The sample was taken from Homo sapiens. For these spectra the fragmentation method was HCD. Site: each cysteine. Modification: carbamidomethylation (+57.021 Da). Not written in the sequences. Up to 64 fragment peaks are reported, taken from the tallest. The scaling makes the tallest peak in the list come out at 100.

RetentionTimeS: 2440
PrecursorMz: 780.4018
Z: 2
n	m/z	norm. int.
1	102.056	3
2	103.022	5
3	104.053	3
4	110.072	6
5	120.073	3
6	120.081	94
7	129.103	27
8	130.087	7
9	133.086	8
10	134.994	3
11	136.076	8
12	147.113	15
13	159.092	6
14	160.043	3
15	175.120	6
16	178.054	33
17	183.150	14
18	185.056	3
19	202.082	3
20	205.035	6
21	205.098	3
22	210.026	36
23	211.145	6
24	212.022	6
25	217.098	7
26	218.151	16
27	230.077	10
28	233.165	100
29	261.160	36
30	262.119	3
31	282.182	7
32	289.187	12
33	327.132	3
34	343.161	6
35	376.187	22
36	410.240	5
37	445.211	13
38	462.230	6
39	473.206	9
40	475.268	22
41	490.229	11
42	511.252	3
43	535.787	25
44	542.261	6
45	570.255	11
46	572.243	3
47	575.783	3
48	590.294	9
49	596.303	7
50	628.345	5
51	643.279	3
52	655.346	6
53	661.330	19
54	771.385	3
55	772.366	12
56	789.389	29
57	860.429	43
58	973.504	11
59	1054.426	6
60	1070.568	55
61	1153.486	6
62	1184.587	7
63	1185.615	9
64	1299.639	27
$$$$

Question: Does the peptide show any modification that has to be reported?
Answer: Yes, it is modified: deamidation on N3.

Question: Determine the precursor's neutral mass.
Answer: By the relation M = (m/z − 1.00728) × 2, M is 1558.789 Da.

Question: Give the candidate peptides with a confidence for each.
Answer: FIN(+0.98)NPLAQADWAAK, very strong, 98%

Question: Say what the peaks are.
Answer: {"147.113": "y1", "218.151": "y2", "289.187": "y3", "475.268": "y4", "590.294": "y5", "661.330": "y6", "789.389": "y7", "860.429": "y8", "973.504": "y9", "1070.568": "y10", "535.787": "y10++", "1299.639": "y12", "261.160": "b2", "376.187": "b3", "490.229": "b4", "129.103": "y1-H2O", "130.087": "y1-NH3", "772.366": "y7-NH3", "473.206": "b4-NH3", "570.255": "b5-NH3", "233.165": "a2", "771.385": "precursor-H2O++", "183.150": "int. PL-CO", "202.082": "int. N(+0.98)N-CO", "211.145": "int. PL", "230.077": "int. N(+0.98)N", "282.182": "int. PLA", "327.132": "int. N(+0.98)NP", "343.161": "int. IN(+0.98)N", "410.240": "int. PLAQ", "596.303": "int. PLAQAD", "120.081": "imm. F", "159.092": "imm. W"}

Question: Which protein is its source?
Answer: Myosin-9 (MYH9, P35579), residues 16 to 29.

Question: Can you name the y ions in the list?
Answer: y1, y2, y3, y4, y5, y6, y7, y8, y9, y10 and y12.

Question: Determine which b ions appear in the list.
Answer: b2, b3 and b4.